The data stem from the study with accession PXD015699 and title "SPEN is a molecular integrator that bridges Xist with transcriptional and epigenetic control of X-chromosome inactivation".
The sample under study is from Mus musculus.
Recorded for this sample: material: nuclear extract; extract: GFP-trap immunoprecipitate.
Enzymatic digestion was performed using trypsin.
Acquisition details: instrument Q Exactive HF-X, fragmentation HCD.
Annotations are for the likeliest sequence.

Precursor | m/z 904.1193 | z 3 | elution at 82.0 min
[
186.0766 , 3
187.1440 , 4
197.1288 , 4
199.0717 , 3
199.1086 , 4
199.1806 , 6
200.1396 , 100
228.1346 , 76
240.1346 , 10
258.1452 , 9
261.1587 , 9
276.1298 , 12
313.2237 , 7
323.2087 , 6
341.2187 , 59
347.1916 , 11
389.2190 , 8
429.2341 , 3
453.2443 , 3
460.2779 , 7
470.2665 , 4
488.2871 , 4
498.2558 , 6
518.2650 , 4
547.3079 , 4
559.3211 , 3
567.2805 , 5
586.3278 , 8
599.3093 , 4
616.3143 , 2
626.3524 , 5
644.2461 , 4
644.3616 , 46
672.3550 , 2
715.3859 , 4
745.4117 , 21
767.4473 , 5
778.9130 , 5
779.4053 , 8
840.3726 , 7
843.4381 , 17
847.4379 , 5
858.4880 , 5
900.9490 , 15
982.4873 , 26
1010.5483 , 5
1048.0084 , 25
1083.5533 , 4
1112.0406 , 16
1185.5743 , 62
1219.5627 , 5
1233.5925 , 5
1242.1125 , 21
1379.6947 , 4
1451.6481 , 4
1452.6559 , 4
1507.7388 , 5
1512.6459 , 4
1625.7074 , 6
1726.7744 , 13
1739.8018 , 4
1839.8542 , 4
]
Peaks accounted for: 347.1916 y3 | 460.2779 y4 | 547.3079 y5 | 644.3616 y6 | 745.4117 y7 | 858.4880 y8 | 778.9130 y14++ | 843.4381 y15++ | 900.9490 y16++ | 982.4873 y17++ | 1048.0084 y18++ | 1112.0406 y19++ | 1185.5743 y20++ | 1242.1125 y21++ | 228.1346 b2 | 341.2187 b3 | 488.2871 b4 | 1625.7074 b13 | 258.1452 y2-H2O | 626.3524 y6-H2O | 1233.5925 y21-NH3++ | 323.2087 b3-H2O | 599.3093 b5-NH3 | 200.1396 a2 | 313.2237 a3 | 199.1086 int(TP) | 261.1587 int(IF) | 389.2190 int(IFQ) | 498.2558 int(PSLAE)
Peptide matches:
#1 NLIFQMYDEGEREINITPSLAEK 99%
Chemical formula: C119H188N30O40S
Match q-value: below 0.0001
Source protein: Structural maintenance of chromosomes flexible hinge domain-containing protein 1 (Smchd1, Q6P5D8)
Protein positions: 1069-1091
Measured neutral mass: 2709.336 Da